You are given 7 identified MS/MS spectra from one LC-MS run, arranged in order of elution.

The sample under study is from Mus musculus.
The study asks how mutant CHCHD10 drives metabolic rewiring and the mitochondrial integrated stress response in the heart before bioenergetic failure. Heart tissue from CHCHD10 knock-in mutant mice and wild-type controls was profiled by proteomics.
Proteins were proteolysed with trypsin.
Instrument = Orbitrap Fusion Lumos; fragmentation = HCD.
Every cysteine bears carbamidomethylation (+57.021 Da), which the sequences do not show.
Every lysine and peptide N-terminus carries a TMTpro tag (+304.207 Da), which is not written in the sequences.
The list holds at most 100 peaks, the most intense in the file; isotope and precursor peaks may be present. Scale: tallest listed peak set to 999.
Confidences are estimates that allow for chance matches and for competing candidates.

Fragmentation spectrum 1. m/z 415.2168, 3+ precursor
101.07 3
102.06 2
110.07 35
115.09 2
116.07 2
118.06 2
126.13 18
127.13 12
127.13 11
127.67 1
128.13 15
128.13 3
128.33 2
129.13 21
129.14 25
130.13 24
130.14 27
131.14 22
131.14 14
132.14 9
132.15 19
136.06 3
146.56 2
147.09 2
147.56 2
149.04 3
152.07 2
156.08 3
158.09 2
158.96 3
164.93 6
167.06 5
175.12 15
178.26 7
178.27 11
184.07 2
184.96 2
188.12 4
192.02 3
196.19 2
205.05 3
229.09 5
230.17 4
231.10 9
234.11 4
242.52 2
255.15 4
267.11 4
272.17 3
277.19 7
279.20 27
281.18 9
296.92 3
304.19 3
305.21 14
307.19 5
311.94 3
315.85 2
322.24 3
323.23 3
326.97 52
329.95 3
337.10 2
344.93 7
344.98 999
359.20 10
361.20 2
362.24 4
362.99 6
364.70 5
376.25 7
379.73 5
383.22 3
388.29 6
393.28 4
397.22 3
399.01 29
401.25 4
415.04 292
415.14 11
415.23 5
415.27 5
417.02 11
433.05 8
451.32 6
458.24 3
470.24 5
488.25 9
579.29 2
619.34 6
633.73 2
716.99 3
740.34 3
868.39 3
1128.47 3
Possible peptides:
- AQDHESPR - 0.90
Annotated peaks:
175.12 → y1
272.17 → y2
359.20 → y3
488.25 → y4
740.34 → y6
868.39 → y7
376.25 → b1
619.34 → b3
158.09 → y1-17
255.15 → y2-17
470.24 → y4-18
101.07 → imm(Q)
102.06 → imm(E)
110.07 → imm(H)
305.21 → intact tag
126.13 → reporter ion
127.13 → reporter ion
127.13 → reporter ion
128.13 → reporter ion
128.13 → reporter ion
129.13 → reporter ion
129.14 → reporter ion
130.13 → reporter ion
130.14 → reporter ion
131.14 → reporter ion
131.14 → reporter ion
132.14 → reporter ion
132.15 → reporter ion

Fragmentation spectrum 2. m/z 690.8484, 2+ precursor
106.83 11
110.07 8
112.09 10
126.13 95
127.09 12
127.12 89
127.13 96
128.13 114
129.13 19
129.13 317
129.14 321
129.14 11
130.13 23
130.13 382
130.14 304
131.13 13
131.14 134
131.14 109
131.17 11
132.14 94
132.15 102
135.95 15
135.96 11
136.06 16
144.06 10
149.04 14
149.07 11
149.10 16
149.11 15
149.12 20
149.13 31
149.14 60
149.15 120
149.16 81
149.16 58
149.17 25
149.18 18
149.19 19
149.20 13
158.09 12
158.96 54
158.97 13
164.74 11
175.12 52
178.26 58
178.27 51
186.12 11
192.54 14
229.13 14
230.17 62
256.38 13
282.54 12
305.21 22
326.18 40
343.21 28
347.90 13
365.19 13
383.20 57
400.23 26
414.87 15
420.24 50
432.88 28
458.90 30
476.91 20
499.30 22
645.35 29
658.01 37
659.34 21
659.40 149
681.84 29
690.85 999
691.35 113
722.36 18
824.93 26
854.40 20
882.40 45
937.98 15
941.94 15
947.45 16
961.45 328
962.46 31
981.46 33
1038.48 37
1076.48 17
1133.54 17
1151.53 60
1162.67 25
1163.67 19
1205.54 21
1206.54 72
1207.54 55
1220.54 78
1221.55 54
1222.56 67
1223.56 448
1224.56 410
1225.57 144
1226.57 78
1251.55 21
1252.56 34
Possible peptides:
- DGGTSCVGPAR - 0.99
From protein: Papilin (Papln, Q9EPX2)
Annotated peaks:
175.12 → y1
343.21 → y3
400.23 → y4
499.30 → y5
961.45 → y10
420.24 → b1
722.36 → b5
882.40 → b6
981.46 → b7
1038.48 → b8
158.09 → y1-17
229.13 → y2-17
326.18 → y3-17
383.20 → y4-17
854.40 → a6
681.84 → parent-18^2+
690.85 → parent^2+
112.09 → imm(R-17)
305.21 → intact tag
126.13 → reporter ion
127.12 → reporter ion
127.13 → reporter ion
128.13 → reporter ion
129.13 → reporter ion
129.13 → reporter ion
129.14 → reporter ion
129.14 → reporter ion
130.13 → reporter ion
130.13 → reporter ion
130.14 → reporter ion
131.13 → reporter ion
131.14 → reporter ion
131.14 → reporter ion
132.14 → reporter ion
132.15 → reporter ion
691.35 → parent^2+ 13C
962.46 → y10 13C

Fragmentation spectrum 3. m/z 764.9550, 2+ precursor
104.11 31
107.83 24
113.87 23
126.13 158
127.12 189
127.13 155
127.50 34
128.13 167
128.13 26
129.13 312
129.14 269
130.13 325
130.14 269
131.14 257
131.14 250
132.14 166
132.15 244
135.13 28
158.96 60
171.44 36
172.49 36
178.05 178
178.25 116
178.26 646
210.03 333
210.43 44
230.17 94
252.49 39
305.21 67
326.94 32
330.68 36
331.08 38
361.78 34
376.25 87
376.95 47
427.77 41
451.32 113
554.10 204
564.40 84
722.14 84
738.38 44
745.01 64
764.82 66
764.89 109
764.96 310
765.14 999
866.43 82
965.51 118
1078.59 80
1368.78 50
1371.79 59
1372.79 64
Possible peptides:
- ATTCQVIK - 0.98
From protein: A-kinase anchor protein 12 (Akap12, Q9WTQ5)
Annotated peaks:
451.32 → y1
564.40 → y2
376.25 → b1
738.38 → b4
866.43 → b5
965.51 → b6
1078.59 → b7
305.21 → intact tag
126.13 → reporter ion
127.12 → reporter ion
127.13 → reporter ion
128.13 → reporter ion
128.13 → reporter ion
129.13 → reporter ion
129.14 → reporter ion
130.13 → reporter ion
130.14 → reporter ion
131.14 → reporter ion
131.14 → reporter ion
132.14 → reporter ion
132.15 → reporter ion

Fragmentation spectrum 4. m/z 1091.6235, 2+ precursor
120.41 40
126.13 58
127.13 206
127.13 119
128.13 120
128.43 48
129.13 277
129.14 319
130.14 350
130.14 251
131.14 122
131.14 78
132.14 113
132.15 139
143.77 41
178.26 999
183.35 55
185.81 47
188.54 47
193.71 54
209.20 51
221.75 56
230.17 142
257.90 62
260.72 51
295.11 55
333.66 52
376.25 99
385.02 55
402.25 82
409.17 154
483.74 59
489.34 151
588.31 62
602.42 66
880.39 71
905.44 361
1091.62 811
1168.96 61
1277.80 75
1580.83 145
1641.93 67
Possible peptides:
- ALLAGKDSETGENIR - 0.90
From protein: Stress-70 protein, mitochondrial (Hspa9, P38647)
Annotated peaks:
402.25 → y3
588.31 → y5
905.44 → y8
1580.83 → y12
376.25 → b1
489.34 → b2
602.42 → b3
1277.80 → b7
1091.62 → parent^2+
126.13 → reporter ion
127.13 → reporter ion
127.13 → reporter ion
128.13 → reporter ion
129.13 → reporter ion
129.14 → reporter ion
130.14 → reporter ion
130.14 → reporter ion
131.14 → reporter ion
131.14 → reporter ion
132.14 → reporter ion
132.15 → reporter ion

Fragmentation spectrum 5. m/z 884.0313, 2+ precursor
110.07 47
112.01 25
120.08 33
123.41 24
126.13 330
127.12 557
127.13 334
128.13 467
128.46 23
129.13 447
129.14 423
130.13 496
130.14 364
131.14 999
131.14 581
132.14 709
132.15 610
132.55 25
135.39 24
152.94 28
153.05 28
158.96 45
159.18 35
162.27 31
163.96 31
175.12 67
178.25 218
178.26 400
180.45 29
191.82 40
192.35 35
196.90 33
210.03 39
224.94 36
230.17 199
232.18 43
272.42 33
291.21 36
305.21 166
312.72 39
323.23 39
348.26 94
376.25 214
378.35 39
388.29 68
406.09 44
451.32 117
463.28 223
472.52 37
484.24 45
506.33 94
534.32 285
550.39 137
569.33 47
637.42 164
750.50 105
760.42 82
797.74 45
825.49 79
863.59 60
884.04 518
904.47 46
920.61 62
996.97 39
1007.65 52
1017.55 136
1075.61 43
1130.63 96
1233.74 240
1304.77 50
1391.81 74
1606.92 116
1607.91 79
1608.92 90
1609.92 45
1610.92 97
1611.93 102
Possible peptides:
- ASAPESGLLSKV - 0.99
From protein: Isochorismatase domain-containing protein 1 (Isoc1, Q91V64)
Annotated peaks:
550.39 → y2
637.42 → y3
750.50 → y4
863.59 → y5
920.61 → y6
1007.65 → y7
1233.74 → y9
1304.77 → y10
1391.81 → y11
376.25 → b1
463.28 → b2
534.32 → b3
760.42 → b5
904.47 → b7
1017.55 → b8
1130.63 → b9
825.49 → b11^2+
348.26 → a1
506.33 → a3
484.24 → int PESGL
305.21 → intact tag
126.13 → reporter ion
127.12 → reporter ion
127.13 → reporter ion
128.13 → reporter ion
129.13 → reporter ion
129.14 → reporter ion
130.13 → reporter ion
130.14 → reporter ion
131.14 → reporter ion
131.14 → reporter ion
132.14 → reporter ion
132.15 → reporter ion

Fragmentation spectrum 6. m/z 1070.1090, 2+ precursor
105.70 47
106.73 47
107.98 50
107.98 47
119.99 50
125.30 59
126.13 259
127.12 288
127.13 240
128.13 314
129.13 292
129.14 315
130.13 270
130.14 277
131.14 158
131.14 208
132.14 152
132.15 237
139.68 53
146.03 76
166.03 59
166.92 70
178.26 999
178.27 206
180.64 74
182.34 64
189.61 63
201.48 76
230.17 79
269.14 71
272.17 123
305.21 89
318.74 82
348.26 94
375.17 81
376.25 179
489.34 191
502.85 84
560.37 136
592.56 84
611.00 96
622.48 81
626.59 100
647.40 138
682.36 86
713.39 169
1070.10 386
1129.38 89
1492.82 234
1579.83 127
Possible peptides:
- ALASPEQLAQLPSSGLPR - 0.90
From protein: TSC22 domain family protein 4 (Tsc22d4, Q9EQN3)
Annotated peaks:
272.17 → y2
713.39 → y7
1492.82 → y14
1579.83 → y15
376.25 → b1
489.34 → b2
560.37 → b3
647.40 → b4
348.26 → a1
1070.10 → parent^2+
305.21 → intact tag
126.13 → reporter ion
127.12 → reporter ion
127.13 → reporter ion
128.13 → reporter ion
129.13 → reporter ion
129.14 → reporter ion
130.13 → reporter ion
130.14 → reporter ion
131.14 → reporter ion
131.14 → reporter ion
132.14 → reporter ion
132.15 → reporter ion

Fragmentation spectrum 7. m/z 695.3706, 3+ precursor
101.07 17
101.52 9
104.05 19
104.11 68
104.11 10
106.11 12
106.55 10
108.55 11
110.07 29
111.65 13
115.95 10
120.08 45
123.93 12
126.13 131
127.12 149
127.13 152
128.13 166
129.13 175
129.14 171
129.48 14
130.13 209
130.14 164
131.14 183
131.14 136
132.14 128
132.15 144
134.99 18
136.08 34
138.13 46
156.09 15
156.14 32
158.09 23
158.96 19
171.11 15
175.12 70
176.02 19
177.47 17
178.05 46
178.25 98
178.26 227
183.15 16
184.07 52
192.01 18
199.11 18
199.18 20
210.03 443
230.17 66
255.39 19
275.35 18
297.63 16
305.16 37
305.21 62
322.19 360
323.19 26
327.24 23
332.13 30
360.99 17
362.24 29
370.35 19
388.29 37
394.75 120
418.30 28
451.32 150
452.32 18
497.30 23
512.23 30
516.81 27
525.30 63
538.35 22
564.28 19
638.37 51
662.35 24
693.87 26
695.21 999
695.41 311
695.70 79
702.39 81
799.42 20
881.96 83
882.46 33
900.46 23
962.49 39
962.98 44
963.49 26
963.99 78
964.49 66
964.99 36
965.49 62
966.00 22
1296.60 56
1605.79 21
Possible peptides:
- IRVDIMENQIMDFR - 0.90
From protein: Glutathione S-transferase Mu 5 (Gstm5, P48774)
Annotated peaks:
175.12 → y1
322.19 → y2
1296.60 → y10
418.30 → b1
394.75 → b4^2+
516.81 → b6^2+
702.39 → b9^2+
881.96 → b12^2+
158.09 → y1-17
305.16 → y2-17
101.07 → imm(Q)
104.05 → imm(M)
120.08 → imm(F)
305.21 → intact tag
126.13 → reporter ion
127.12 → reporter ion
127.13 → reporter ion
128.13 → reporter ion
129.13 → reporter ion
129.14 → reporter ion
130.13 → reporter ion
130.14 → reporter ion
131.14 → reporter ion
131.14 → reporter ion
132.14 → reporter ion
132.15 → reporter ion
323.19 → y2 13C
882.46 → b12^2+ 13C